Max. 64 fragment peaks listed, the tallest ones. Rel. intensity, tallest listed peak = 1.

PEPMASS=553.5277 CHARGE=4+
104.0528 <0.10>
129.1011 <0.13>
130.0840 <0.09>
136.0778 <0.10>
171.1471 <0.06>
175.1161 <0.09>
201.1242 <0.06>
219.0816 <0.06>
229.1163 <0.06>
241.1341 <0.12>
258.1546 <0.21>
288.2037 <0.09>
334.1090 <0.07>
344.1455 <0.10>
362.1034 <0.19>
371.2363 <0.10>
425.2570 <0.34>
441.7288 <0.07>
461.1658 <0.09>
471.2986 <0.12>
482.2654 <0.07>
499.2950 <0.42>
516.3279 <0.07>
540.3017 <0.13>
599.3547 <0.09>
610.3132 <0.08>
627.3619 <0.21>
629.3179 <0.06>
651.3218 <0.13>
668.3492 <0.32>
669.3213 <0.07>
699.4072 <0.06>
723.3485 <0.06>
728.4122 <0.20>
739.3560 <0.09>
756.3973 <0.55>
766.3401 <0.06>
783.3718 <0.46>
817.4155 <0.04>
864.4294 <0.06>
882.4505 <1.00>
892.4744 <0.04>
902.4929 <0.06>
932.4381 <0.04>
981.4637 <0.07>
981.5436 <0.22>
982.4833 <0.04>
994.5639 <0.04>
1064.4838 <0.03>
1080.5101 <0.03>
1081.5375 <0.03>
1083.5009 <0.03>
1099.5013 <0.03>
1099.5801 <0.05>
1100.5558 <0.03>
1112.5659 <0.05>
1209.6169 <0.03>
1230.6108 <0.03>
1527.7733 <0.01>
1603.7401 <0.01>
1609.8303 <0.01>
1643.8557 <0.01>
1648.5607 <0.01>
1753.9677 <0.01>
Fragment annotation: y1 +R = 175.1161, y2 +L = 288.2037, y3 +H = 425.2570, y5 +QD = 668.3492, y6 +D = 783.3718, y7 +V = 882.4505, y7^2 = 441.7288, y9 +MV = 1112.5659, b2 +TR = 258.1546, b3 +L = 371.2363, b4 +Q = 499.2950, b5 +Q = 627.3619, b6 +E = 756.3973, y5-NH3 = 651.3218, y6-NH3 = 766.3401, y7-H2O = 864.4294, b2-NH3 = 241.1341, b4-NH3 = 482.2654, b9-H2O = 1081.5375, a4 = 471.2986, internal LD-CO = 201.1242, internal LD = 229.1163, internal LDD = 344.1455, internal DDM = 362.1034, internal DDMV = 461.1658, Imm-M = 104.0528
ID: TRLQQELDDMVVDQDHLR
Confidence: 99%
Modified residues: none
Error: +3.0 ppm
Backbone bonds with an ion: 12 of 17
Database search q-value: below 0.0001
Neutral mass: 2210.082 Da
Order not fixed by the main ion series: T1-R2, L7-D9, M10-V11, Q14-D15

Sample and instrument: The sample was taken from Cyprinus carpio. Enzyme: trypsin. Measured on TripleTOF 5600.